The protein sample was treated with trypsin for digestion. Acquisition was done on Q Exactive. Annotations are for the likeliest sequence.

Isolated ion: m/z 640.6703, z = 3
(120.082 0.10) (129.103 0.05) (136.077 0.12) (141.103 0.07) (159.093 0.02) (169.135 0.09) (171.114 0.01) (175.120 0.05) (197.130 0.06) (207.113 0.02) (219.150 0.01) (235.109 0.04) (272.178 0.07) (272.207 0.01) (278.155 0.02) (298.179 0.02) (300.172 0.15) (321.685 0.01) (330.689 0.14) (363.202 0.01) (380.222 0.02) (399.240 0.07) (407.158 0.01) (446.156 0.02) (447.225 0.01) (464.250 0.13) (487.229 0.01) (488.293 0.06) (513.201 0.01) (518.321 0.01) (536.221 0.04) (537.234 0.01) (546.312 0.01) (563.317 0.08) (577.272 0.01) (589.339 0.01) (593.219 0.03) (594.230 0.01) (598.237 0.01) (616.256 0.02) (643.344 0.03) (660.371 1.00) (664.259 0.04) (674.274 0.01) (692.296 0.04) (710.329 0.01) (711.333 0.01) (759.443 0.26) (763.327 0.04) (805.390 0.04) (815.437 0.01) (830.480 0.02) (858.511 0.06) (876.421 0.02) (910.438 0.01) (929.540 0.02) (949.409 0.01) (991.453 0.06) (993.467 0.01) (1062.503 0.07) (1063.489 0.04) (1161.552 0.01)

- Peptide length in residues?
  Residue count: 18.

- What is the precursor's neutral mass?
  Evaluating 3 × (m/z − 1.00728) gives 1918.989 Da.

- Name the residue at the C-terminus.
  The residue is arginine (R).

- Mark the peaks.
  - y1 +R, 175.120
- y3 +ST, 363.202
- y4 +T, 464.250
- y5 +V, 563.317
- y6 +P, 660.371
- y6 2+, 330.689
- y7 +V, 759.443
- y7 2+, 380.222
- y8 +V, 858.511
- y9 +A, 929.540
- b2 +IW, 300.172
- b3 +V, 399.240
- b4 +F, 546.312
- b7 +SGD, 805.390
- b8 +A, 876.421
- b9 +D, 991.453
- b10 +A, 1062.503
- b11 +V, 1161.552
- y4-NH3, 447.225
- y6-NH3, 643.344
- y6-H2O 2+, 321.685
- a2, 272.178
- internal VP-CO, 169.135
- internal AV, 171.114
- internal VP, 197.130
- internal FS-CO, 207.113
- internal FS, 235.109
- internal PVT, 298.179
- internal FSGD, 407.158
- imm F, 120.082
- imm W, 159.093

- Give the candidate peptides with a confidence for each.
  IWVFSGDADAVVPVTSTR
Confidence: confident
Could also be: none in contention

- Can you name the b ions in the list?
  b2, b3, b4, b7, b8, b9, b10 and b11.